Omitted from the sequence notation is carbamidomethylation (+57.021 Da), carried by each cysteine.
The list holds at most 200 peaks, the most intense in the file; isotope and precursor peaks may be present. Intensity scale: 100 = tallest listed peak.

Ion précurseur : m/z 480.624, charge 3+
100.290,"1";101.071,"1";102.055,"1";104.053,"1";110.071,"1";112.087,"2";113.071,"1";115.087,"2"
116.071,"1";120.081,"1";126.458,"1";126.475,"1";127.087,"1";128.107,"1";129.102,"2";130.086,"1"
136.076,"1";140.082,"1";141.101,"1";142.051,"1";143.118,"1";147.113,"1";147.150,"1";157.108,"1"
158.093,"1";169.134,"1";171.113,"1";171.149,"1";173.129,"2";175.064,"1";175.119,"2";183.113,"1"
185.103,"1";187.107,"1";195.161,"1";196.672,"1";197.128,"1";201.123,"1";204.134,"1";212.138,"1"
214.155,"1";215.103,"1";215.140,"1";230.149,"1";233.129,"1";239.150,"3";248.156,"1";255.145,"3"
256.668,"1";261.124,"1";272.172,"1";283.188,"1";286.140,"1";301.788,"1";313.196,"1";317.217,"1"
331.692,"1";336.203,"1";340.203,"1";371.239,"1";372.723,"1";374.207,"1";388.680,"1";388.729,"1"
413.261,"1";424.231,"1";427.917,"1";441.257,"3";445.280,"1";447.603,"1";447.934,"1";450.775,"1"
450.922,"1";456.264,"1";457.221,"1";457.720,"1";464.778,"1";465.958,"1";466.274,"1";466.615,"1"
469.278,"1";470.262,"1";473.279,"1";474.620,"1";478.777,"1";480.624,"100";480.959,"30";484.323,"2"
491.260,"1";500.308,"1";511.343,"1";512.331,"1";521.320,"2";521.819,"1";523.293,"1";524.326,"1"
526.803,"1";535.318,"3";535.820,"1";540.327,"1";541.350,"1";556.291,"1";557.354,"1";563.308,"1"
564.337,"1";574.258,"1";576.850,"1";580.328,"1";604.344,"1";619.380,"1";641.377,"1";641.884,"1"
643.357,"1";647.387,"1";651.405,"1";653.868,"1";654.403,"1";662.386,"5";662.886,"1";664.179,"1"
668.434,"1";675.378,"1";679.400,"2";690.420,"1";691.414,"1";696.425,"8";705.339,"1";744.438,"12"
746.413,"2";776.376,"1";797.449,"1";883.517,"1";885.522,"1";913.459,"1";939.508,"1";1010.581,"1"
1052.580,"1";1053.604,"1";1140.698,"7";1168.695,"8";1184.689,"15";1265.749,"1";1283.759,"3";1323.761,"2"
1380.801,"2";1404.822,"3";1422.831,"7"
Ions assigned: 101.071 = immonium Q; 112.087 = immonium R-NH3; 120.081 = b_2-NH3++; 136.076 = immonium Y; 157.108 = y_1-H2O+; 158.093 = y_1-NH3+; 169.134 = internal VP-CO; 175.119 = y_1+; 197.128 = internal VP; 233.129 = internal PY-CO; 239.150 = b_2-NH3+; 255.145 = y_2-NH3+; 261.124 = internal PY; 272.172 = y_2+; 313.196 = b_3+; 340.203 = b_6-NH3++; 371.239 = y_3+; 372.723 = y_6++; 374.207 = internal PYL; 388.729 = b_7-NH3++; 413.261 = a_4+; 424.231 = b_4-NH3+; 441.257 = b_4+; 447.603 = y_11+++; 447.934 = y_11+++ iso1; 450.775 = y_7++; 470.262 = b_8-NH3++; 473.279 = internal PYLV; 474.620 = precursor-H2O+++; 478.777 = b_8++; 480.624 = precursor+++; 480.959 = precursor+++ iso1; 484.323 = y_4+; 500.308 = y_8++; 512.331 = a_5+; 523.293 = b_5-NH3+; 526.803 = b_9-NH3++; 535.318 = b_9++; 535.820 = b_9++ iso1; 540.327 = b_5+; 564.337 = y_9++; 647.387 = y_5+; 662.386 = y_11-NH3++; 662.886 = y_11-NH3++ iso1; 668.434 = a_6+; 679.400 = b_6-NH3+; 696.425 = b_6+; 744.438 = y_6+; 883.517 = y_7-NH3+; 939.508 = b_8-NH3+; 1140.698 = a_10+; 1168.695 = b_10+; 1184.689 = y_10+; 1265.749 = b_11+; 1323.761 = y_11-NH3+
Leading candidate: VRGQVRPYLVPR
ID confidence: near certain
Share of listed intensity explained: 81%; Backbone bonds with an ion: 11 of 11; Protein's organism: Sordaria macrospora; Precursor neutral mass: 1438.850 Da; Stretches of unproven order: none

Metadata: Source organism: Sordaria macrospora. Recorded for this sample: strain: R19027 (wild type); genotype: wild type; genome: PRJNA391581; material: mycelium; time: 7 days; medium: BMM liquid medium; method: trypsin digestion, pH 8. Cleaved with trypsin.